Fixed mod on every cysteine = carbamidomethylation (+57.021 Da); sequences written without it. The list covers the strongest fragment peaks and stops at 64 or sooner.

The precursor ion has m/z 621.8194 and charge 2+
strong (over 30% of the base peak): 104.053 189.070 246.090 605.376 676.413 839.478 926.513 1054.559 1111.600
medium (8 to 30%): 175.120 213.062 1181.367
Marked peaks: y1 +R (175.12), y5 (605.38), y6 +A (676.41), y7 +Y (839.48), y8 +S (926.51), y10 +GA (1054.56), y11 +G (1111.60), b2 +MG (189.07), b3 +G (246.09), imm(M) (104.05)
Peptide: MGGASYAGLFLR, confident, 99%
Molecular formula: C56H87N15O15S
Calculated mass: 1241.6227 Da
Intensity explained: 92%
Bond coverage: 8 of 11
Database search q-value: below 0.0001
Observed mass: 1241.624 Da
Stretches of unproven order: G8-L11

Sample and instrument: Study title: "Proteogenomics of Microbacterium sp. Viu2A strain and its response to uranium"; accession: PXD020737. The biological source of the sample is Microbacterium sp. The sample: strain: Viu2A. Digestion was done with trypsin. What were the spectra measured on? Q Exactive HF.